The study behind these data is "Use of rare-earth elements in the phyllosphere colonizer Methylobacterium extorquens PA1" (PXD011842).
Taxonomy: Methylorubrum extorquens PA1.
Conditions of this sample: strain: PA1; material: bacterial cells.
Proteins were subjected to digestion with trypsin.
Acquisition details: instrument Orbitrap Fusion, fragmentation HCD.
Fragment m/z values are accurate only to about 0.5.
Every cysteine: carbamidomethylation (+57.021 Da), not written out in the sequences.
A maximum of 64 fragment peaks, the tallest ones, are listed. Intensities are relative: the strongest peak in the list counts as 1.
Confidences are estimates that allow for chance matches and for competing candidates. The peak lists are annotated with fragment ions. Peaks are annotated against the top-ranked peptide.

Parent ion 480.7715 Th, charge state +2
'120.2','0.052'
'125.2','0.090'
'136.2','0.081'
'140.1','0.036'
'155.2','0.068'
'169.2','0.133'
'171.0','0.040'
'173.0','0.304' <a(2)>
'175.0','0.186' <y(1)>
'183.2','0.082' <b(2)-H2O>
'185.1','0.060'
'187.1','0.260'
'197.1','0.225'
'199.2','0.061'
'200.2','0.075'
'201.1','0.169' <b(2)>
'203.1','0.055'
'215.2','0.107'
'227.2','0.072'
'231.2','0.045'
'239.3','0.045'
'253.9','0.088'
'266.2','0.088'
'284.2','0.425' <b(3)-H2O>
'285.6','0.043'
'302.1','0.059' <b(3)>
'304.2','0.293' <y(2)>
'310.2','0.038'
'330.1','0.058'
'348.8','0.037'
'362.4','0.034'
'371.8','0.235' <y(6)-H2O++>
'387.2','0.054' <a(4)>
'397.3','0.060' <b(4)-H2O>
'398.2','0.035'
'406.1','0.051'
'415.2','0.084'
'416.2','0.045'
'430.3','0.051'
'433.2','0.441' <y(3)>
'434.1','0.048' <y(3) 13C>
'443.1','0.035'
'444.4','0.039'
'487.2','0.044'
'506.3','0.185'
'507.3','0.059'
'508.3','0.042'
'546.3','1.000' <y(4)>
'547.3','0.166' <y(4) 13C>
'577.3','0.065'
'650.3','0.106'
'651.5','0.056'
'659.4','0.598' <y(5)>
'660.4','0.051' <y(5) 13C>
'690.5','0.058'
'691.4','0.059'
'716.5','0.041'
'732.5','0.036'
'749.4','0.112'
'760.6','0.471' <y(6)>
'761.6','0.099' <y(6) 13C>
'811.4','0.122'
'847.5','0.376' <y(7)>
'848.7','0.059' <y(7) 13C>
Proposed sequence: LSTLIEER, 99%
Molecular formula: C41H73N11O15
Backbone bonds with an ion: 7 of 7
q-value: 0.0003
Neutral mass: 959.528 Da